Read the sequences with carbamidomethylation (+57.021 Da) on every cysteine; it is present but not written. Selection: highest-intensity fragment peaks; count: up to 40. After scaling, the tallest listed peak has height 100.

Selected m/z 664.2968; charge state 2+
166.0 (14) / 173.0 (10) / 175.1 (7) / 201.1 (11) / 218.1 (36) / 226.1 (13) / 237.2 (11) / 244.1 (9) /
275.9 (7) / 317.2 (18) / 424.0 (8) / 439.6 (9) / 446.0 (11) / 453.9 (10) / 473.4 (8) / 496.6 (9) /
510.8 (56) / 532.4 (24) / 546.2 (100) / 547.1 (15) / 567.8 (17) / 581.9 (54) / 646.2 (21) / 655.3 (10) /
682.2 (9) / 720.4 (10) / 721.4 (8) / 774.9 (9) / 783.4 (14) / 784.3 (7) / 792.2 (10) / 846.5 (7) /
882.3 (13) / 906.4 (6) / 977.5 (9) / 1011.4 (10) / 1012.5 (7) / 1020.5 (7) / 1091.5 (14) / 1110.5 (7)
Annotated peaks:
166.0: y1
237.2: y2
646.2: y6
783.4: y7
882.3: y8
1011.4: y9
1110.5: y10
218.1: b2
317.2: b3
446.0: b4
682.2: b6
906.4: b8
453.9: b8++
1020.5: b9
510.8: b9++
1091.5: b10
546.2: b10++
581.9: b11++
655.3: precursor-H2O++
784.3: y7 isotope
1012.5: y9 isotope
Proposed sequence: GCVEVHSHNAAF
Confidence: confident, 99%
Modified residues: only the fixed ones
Formula: C56H82N18O18S
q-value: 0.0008
Specificity: one end was not made by the enzyme

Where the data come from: Organism: Danio rerio. Recorded for this sample: material: extracellular vesicles. For digestion, trypsin was used. Recorded with HCD fragmentation (instrument: LTQ Orbitrap). The fragment scans are low resolution (about ±0.5 m/z).